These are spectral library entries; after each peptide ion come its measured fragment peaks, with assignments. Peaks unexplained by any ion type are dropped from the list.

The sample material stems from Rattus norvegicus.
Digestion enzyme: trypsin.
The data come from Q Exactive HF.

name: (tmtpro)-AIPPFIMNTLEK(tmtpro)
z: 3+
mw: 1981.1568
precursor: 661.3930
| M/Z | Intensity | Annotation |
| ---: | ---: | ---: |
| 120.081 | 0.06 | Imm-F |
| 198.087 | 0.04 | internal NT-18 |
| 216.098 | 0.06 | internal NT |
| 246.091 | 0.04 | internal MN |
| 305.214 | 0.06 | tag ion |
| 329.128 | 0.05 | internal MNT-18 |
| 342.181 | 0.06 | internal PPF |
| 347.138 | 0.03 | internal MNT |
| 376.251 | 0.22 | b1 |
| 451.320 | 0.38 | y1 |
| 455.265 | 0.09 | internal IPPF |
| 461.341 | 0.05 | a2 |
| 489.336 | 1.00 | b2 |
| 562.352 | 0.09 | y2-18 |
| 580.362 | 0.47 | y2 |
| 586.305 | 0.04 | internal PPFIM |
| 586.388 | 0.36 | b3 |
| 683.441 | 0.18 | b4 |
| 693.447 | 0.24 | y3 |
| 700.349 | 0.04 | internal PPFIMN |
| 794.494 | 0.11 | y4 |
| 802.515 | 0.10 | a5 |
| 830.509 | 0.79 | b5 |
| 890.526 | 0.04 | y5-18 |
| 891.511 | 0.06 | y5-17 |
| 908.537 | 0.09 | y5 |
| 943.594 | 0.22 | b6 |
| 1022.552 | 0.05 | y6-17 |
| 1039.578 | 0.04 | y6 |
| 1074.635 | 0.04 | b7 |
| 1271.712 | 0.05 | b9-18 |
How sure: 99%

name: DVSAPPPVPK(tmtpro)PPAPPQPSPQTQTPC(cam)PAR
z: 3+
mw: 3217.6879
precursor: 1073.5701
| M/Z | Intensity | Annotation |
| ---: | ---: | ---: |
| 187.107 | 0.12 | a2 |
| 195.113 | 0.05 | internal PP |
| 215.102 | 0.08 | b2 |
| 284.124 | 0.15 | b3-18 |
| 294.181 | 0.05 | internal PPV |
| 302.134 | 0.05 | b3 |
| 355.161 | 0.08 | b4-18 |
| 391.234 | 0.18 | internal PPPV |
| 530.362 | 0.18 | internal PK(tmtpro) |
| 600.292 | 0.07 | y5 |
| 726.483 | 0.08 | internal PVPK(tmtpro) |
| 795.501 | 0.16 | internal PK(tmtpro)PPA |
| 823.535 | 0.14 | internal PPVPK(tmtpro) |
| 920.588 | 0.12 | internal PPPVPK(tmtpro) |
| 930.445 | 0.05 | y8 |
| 1155.557 | 0.21 | y10 |
| 1339.641 | 0.44 | y12 |
| 1564.752 | 0.17 | y14 |
| 1661.804 | 1.00 | y15 |
| 1829.894 | 0.06 | y17 |
| 1926.947 | 0.68 | y18 |
| 2456.302 | 0.40 | y20 |
| 2652.424 | 0.19 | y22 |
| 2749.475 | 0.79 | y23 |
| 2828.507 | 0.06 | y24-18 |
| 2846.528 | 0.94 | y24 |
How sure: 98%